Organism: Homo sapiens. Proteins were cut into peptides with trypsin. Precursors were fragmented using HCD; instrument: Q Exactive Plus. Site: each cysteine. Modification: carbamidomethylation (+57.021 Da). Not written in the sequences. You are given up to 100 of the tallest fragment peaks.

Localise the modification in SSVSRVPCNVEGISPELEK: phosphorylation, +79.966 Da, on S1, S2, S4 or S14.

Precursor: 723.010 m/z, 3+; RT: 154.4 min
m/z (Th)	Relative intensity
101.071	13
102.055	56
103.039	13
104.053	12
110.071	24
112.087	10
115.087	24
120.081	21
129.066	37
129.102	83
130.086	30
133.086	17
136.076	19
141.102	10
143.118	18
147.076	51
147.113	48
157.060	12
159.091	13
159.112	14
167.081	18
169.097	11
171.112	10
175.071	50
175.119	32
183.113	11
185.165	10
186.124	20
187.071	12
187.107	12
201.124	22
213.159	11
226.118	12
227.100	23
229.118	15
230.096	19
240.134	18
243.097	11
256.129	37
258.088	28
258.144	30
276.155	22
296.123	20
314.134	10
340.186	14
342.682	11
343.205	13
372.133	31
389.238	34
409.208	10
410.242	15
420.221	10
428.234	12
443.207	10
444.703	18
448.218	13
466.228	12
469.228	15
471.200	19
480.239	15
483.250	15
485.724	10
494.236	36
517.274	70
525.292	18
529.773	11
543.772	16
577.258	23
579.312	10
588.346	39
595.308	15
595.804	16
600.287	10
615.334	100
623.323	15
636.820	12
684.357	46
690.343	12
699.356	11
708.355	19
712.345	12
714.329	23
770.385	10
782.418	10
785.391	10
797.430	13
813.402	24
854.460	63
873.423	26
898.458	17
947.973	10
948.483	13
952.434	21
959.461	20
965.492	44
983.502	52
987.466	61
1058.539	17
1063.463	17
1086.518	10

It sits on S14: SSVSRVPCNVEGIS[Phospho]PELEK. A fit to b9(2+) at 494.236, b5 at 517.274 and b9 at 987.466 is obtained with S14 and not with S4. The ions b2 at 175.071, b5 at 517.274 and b9 at 987.466 fit S14 and not S2. Localization to S14 is in line with b2 at 175.071, b5 at 517.274 and b9 at 987.466; localization to S1 is not.

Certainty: 0.99
What each peak is:
y5: 615.334
y1-H2O: 129.102
b5: 517.274
y8-H3PO4: 854.460
b9: 987.466
E immonium: 102.055
y9-H3PO4: 983.502
a2: 147.076
b2: 175.071
y1: 147.113
y6-H3PO4: 684.357
b3-H2O: 256.129
b9(2+): 494.236
y3: 389.238
PCN internal: 372.133
y1-NH3: 130.086
y2-H2O: 258.144
PC internal: 258.088
b8: 873.423
PE internal: 227.100
VE-CO internal: 201.124
y2: 276.155
y8: 952.434
PC-CO internal: 230.096
VPCN internal: 471.200
GI-CO internal: 143.118
y9-H2O: 1063.463
y16-H3PO4(2+): 898.458
b10(2+): 543.772
VE internal: 229.118
PELE internal: 469.228
PEL internal: 340.186
SV-CO internal: 159.112
VSR internal: 343.205
prec-H3PO4(3+): 690.343
SV internal: 187.107
EG internal: 187.071
b2-H2O: 157.060
SV-H2O internal: 169.097
y6-H3PO4(2+): 342.682
b9-NH3(2+): 485.724
R-NH3 immonium: 112.087
GI internal: 171.112